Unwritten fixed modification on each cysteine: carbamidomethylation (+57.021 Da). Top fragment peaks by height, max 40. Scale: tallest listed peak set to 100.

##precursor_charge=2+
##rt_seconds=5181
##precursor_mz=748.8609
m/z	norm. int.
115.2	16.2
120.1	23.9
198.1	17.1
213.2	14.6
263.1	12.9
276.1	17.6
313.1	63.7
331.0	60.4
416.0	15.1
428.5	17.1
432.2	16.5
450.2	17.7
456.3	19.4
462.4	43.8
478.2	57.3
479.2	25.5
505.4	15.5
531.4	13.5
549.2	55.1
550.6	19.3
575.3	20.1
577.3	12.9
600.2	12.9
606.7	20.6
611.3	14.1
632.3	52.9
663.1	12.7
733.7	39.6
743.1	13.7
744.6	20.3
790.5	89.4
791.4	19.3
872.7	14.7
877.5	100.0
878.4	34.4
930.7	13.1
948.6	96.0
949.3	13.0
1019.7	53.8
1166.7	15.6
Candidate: [Carbamyl]-ATDFAASGTGLWTR
Posterior probability: 0.90
Formula: C65H97N19O22; Calculated monoisotopic mass: 1495.7056 Da; Precursor error: +1.1 ppm; Explained intensity: 72%; Bonds covered: 10 of 13; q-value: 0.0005
Matched peaks: 115.2: b1 | 120.1: immonium F | 198.1: b2-H2O | 276.1: y2 | 313.1: b3-H2O | 331.0: b3 | 450.2: a4 | 462.4: y3 | 478.2: b4 | 531.4: b5-H2O | 549.2: b5 | 575.3: y4 | 632.3: y5 | 790.5: y7 | 791.4: y7 13C | 877.5: y8 | 878.4: y8 13C | 948.6: y9 | 1019.7: y10 | 1166.7: y11

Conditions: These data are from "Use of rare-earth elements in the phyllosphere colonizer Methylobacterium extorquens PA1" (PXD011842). Derived from Methylorubrum extorquens PA1. The sample: strain: PA1; material: bacterial cells. Digested with trypsin. Which instrument and fragmentation? Orbitrap Fusion and HCD. Fragment masses are of low resolution, good to about 0.5 m/z.